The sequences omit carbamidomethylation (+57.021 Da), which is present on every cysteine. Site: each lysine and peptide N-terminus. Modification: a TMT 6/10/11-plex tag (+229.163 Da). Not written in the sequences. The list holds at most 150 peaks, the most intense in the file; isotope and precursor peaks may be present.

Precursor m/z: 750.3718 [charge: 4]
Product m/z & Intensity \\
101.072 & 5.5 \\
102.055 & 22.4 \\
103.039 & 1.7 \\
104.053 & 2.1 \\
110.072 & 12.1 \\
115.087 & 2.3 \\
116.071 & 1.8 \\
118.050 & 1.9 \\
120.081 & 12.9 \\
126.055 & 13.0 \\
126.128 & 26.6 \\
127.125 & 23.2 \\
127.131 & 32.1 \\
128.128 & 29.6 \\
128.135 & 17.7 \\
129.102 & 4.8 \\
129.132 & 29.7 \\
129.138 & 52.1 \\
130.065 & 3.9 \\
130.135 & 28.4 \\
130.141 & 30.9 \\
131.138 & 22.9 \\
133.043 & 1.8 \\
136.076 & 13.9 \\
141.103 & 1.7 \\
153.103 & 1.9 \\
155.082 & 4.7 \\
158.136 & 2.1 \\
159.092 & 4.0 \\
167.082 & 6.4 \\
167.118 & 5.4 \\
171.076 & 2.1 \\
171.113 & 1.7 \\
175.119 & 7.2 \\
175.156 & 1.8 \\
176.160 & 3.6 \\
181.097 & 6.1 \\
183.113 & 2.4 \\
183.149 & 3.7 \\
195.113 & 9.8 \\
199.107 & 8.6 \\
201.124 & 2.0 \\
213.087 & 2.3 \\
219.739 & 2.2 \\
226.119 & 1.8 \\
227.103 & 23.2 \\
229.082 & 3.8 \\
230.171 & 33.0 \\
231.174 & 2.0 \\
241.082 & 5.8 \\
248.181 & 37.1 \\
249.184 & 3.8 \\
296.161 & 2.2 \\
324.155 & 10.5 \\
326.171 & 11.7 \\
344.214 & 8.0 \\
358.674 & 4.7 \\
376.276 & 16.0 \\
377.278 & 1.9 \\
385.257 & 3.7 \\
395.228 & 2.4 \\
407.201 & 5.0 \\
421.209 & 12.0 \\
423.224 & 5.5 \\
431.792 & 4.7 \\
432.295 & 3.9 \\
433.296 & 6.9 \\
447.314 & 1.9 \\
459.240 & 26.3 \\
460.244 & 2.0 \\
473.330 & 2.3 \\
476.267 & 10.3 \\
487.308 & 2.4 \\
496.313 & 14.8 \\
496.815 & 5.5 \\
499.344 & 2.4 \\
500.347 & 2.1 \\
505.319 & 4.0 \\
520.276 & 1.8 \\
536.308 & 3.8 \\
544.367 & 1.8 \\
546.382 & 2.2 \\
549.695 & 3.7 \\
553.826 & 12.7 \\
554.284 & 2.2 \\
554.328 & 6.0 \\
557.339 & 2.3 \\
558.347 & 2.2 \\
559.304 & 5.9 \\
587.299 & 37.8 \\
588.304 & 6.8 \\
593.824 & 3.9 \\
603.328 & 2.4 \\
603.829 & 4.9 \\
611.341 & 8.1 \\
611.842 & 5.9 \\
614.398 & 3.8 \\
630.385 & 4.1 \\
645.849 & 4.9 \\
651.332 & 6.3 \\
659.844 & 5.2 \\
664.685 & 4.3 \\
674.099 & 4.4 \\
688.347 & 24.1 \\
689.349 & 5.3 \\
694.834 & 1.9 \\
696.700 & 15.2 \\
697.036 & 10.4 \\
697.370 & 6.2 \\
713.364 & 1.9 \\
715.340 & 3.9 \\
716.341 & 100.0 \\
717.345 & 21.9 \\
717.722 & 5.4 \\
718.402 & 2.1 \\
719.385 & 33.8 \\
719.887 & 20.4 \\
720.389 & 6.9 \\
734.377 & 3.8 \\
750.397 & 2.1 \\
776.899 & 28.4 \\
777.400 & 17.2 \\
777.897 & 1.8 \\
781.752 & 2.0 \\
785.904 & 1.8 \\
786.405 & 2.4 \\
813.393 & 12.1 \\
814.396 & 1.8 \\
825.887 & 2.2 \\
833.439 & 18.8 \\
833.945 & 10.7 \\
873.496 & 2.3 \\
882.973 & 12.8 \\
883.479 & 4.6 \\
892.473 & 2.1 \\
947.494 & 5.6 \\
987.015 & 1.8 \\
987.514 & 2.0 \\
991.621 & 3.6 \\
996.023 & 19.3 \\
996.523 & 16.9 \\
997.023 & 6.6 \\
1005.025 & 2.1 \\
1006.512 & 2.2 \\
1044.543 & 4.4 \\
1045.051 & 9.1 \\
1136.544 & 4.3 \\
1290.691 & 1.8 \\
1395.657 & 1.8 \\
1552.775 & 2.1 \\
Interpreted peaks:
376.276 y1
505.319 y2
431.792 y3++
991.621 y4
496.313 y4++
553.826 y5++
611.341 y6++
694.834 y7++
825.887 y9++
344.214 b1
459.240 b2
587.299 b3
716.341 b4
813.393 b5
1136.544 b8
487.308 y2-H2O
1290.691 y7-H3PO4
645.849 y7-H3PO4++
719.385 y8-H3PO4++
776.899 y9-H3PO4++
833.439 y10-H3PO4++
882.973 y11-H3PO4++
947.494 y12-H3PO4++
996.023 y13-H3PO4++
1044.543 y14-H3PO4++
559.304 a3
688.347 a4
167.118 internal PP-CO
195.113 internal PP
199.107 internal EP-CO
227.103 internal EP
324.155 internal EPP
326.171 internal PEV
421.209 internal EPPP
423.224 internal PPEV
520.276 internal PPPEV
536.308 internal PPEVL
554.284 internal PEVLD
651.332 internal PPEVLD
101.072 imm(Q)
102.055 imm(E)
120.081 imm(F)
230.171 tag ion
126.128 reporter
127.125 reporter
127.131 reporter
128.128 reporter
128.135 reporter
129.132 reporter
129.138 reporter
130.135 reporter
130.141 reporter
131.138 reporter
231.174 tag ion isotope
377.278 y1 isotope
432.295 y3++ isotope
460.244 b2 isotope
496.815 y4++ isotope
554.328 y5++ isotope
588.304 b3 isotope
611.842 y6++ isotope
689.349 a4 isotope
717.345 b4 isotope
719.887 y8-H3PO4++ isotope
720.389 y8-H3PO4++ 2nd isotope
777.400 y9-H3PO4++ isotope
777.897 y9-H3PO4++ 2nd isotope
814.396 b5 isotope
833.945 y10-H3PO4++ isotope
883.479 y11-H3PO4++ isotope
996.523 y13-H3PO4++ isotope
997.023 y13-H3PO4++ 2nd isotope
1045.051 y14-H3PO4++ isotope
Interpretation: NDQEPPPEVLDFS(+79.97)DDEKEK, 0.99
Modifications: phosphorylation on S13 | Elemental formula: C119[13C]12H204N26[15N]3O48P | Error: +3.9 ppm | Explained intensity: 76% | Backbone bonds with an ion: 14 of 18 | Order not shown by the fragments: P6-E8, V9-L10, D11-F12

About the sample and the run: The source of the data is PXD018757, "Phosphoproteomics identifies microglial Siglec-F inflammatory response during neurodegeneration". Taxonomy: Mus musculus. Conditions of this sample: method: TMT labelled, phosphopeptide enrichment, LC-MS/MS. The peptides come from proteins digested with trypsin. MS2 fragmentation method: HCD.